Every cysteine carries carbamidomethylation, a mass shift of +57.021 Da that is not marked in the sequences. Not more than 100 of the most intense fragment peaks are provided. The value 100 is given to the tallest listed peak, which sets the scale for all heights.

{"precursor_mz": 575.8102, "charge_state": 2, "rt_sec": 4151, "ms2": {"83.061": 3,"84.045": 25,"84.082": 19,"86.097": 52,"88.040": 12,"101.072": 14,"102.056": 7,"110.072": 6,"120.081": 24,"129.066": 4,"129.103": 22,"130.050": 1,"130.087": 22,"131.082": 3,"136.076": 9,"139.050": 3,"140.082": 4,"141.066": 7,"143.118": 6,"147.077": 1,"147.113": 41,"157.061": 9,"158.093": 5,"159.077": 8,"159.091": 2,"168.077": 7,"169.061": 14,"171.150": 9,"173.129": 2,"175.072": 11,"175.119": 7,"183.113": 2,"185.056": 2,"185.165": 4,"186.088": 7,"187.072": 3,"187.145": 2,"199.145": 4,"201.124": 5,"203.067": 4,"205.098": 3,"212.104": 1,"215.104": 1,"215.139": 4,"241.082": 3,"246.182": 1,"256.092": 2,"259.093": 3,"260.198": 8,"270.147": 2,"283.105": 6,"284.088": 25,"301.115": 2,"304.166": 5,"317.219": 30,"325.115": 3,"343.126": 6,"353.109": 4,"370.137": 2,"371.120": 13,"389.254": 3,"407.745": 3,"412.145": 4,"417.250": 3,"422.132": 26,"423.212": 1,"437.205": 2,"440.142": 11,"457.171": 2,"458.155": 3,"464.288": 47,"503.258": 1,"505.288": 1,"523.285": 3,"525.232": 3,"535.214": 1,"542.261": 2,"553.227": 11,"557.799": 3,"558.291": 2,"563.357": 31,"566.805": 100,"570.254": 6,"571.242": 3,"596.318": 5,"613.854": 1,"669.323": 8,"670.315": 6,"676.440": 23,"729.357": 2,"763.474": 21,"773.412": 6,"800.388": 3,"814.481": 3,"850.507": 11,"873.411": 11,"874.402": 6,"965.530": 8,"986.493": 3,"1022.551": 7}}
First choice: QGDSSLVFGIK, 99%
Elemental formula: C51H83N13O17; Theoretical neutral mass: 1149.6030 Da; Precursor mass error: +2.5 ppm; Cleavages seen: 10 of 10; Organism: Homo sapiens; Order not shown by the fragments: none
Ion assignments: Imm-Q-NH3 84.045, Imm-K-NH3 84.082, Imm-L/I 86.097, Imm-D 88.040, a1+ 101.072, Imm-F 120.081, y1-H2O+ 129.103, y1-NH3+ 130.087, int SS-CO 147.077, y1+ 147.113, int SS-H2O 157.061, a2+ 158.093, b2-H2O+ 168.077, b2-NH3+ 169.061, int SL-CO 173.129, int SS 175.072, int SL-H2O 183.113, int DS-H2O 185.056, b2+ 186.088, int SL 201.124, int DS 203.067, int FG 205.098, y2+ 260.198, b3-H2O+ 283.105, b3-NH3+ 284.088, b3+ 301.115, int VFG 304.166, y3+ 317.219, b4-H2O+ 370.137, b4-NH3+ 371.120, int LVFG 417.250, b5-H2O+ 457.171, b5-NH3+ 458.155, y4+ 464.288, y5+ 563.357, parent-H2O++ 566.805, b6-H2O+ 570.254, b6-NH3+ 571.242, b7-H2O+ 669.323, y6+ 676.440, y7+ 763.474, y8+ 850.507, b9-H2O+ 873.411, b9-NH3+ 874.402, y9+ 965.530, b10-H2O+ 986.493, y10+ 1022.551

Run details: The sample was sourced from Homo sapiens. Sample conditions: treatment: SP1 motif DNA; method: label-free; digestion: trypsin and LysC. Peptides were generated by digestion with trypsin. Fragmentation was done with HCD.